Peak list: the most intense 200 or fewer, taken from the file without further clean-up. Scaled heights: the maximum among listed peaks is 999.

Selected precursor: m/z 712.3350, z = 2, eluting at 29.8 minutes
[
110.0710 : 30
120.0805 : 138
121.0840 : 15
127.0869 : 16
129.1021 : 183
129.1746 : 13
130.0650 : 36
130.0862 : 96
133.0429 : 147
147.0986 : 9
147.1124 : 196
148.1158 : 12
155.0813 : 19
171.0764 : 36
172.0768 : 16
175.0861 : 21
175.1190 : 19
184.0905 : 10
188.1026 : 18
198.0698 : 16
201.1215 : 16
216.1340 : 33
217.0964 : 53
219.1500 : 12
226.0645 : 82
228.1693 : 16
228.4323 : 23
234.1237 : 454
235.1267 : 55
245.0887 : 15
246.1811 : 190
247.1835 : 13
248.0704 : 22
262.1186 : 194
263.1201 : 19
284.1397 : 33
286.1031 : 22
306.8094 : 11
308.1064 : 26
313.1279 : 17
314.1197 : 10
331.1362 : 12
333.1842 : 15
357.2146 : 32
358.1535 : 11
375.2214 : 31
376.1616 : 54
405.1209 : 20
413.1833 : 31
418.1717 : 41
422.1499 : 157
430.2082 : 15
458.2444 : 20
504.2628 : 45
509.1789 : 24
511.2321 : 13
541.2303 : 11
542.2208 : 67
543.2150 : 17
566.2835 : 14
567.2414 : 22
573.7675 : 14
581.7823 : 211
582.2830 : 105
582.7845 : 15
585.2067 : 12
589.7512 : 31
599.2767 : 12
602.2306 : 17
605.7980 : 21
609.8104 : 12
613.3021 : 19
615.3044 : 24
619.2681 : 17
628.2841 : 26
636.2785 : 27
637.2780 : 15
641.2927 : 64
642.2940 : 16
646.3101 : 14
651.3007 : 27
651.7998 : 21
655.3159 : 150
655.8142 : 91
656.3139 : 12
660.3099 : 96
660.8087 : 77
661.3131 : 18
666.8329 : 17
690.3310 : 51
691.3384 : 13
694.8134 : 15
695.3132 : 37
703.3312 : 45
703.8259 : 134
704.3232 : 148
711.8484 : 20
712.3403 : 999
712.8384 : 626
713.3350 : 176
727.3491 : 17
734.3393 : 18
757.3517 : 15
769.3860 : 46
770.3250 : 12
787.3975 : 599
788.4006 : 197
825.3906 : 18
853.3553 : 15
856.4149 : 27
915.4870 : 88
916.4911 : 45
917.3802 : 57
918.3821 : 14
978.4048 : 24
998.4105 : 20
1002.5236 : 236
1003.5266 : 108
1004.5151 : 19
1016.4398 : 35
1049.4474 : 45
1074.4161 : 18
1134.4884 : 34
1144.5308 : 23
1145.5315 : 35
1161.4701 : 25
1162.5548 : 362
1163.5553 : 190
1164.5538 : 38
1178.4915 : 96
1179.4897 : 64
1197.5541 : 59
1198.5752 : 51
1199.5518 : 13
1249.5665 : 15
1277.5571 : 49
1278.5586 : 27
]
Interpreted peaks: 147.1124 y1 +K, 246.1811 y2 +V, 375.2214 y3 +E, 504.2628 y4 +E, 787.3975 y6 +PW, 915.4870 y7 +K, 458.2444 y7(2+), 1002.5236 y8 +S, 1162.5548 y9 +C(cam), 581.7823 y9(2+), 655.3159 y10(2+) +F, 262.1186 b2 +NF, 422.1499 b3 +C(cam), 509.1789 b4 +S, 1049.4474 b8, 1178.4915 b9 +E, 589.7512 b9(2+), 1277.5571 b10 +V, 129.1021 y1-H2O, 130.0862 y1-NH3, 228.1693 y2-H2O, 357.2146 y3-H2O, 769.3860 y6-H2O, 1144.5308 y9-H2O, 1145.5315 y9-NH3, 646.3101 y10-H2O(2+), 245.0887 b2-NH3, 405.1209 b3-NH3, 619.2681 b5-H2O, 1161.4701 b9-NH3, 234.1237 a2, 1249.5665 a10, 703.3312 precursor-H2O(2+), 703.8259 precursor-NH3(2+), 712.3403 precursor(2+), 216.1340 int SK, 248.0704 int C(cam)S, 284.1397 int PW, 308.1064 int FC(cam), 358.1535 int C(cam)SK-H2O, 376.1616 int C(cam)SK, 413.1833 int PWE, 542.2208 int PWEE, 641.2927 int PWEEV, 120.0805 immonium F, 133.0429 immonium C(cam), 121.0840 immonium F isotope, 148.1158 y1 isotope, 235.1267 a2 isotope, 247.1835 y2 isotope, 263.1201 b2 isotope, 582.2830 y9(2+) isotope, 582.7845 y9(2+) 2nd isotope, 642.2940 int PWEEV isotope, 655.8142 y10(2+) isotope, 656.3139 y10(2+) 2nd isotope, 704.3232 precursor-NH3(2+) isotope, 712.8384 precursor(2+) isotope, 713.3350 precursor(2+) 2nd isotope, 788.4006 y6 isotope, 916.4911 y7 isotope, 1003.5266 y8 isotope, 1163.5553 y9 isotope, 1164.5538 y9 2nd isotope, 1179.4897 b9 isotope, 1278.5586 b10 isotope
Proposed sequence: NFC(cam)SKPWEEVK (confidence 0.99)
Modified residues: carbamidomethylation on C3
Chemical formula: C64H94N16O19S
Theoretical neutral mass: 1422.6602 Da
Intensity explained: 81%
Organism: Rattus norvegicus
Observed mass: 1422.655 Da
Order taken from the database: P6-W7

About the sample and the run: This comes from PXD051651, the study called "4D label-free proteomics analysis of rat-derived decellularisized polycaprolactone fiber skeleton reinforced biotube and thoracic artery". The sample analysed here came from Rattus norvegicus. Sample conditions: material: decellularized polycaprolactone fiber reinforced biotube. Peptides were produced with trypsin as the protease. Recorded with HCD fragmentation (instrument: Orbitrap Fusion).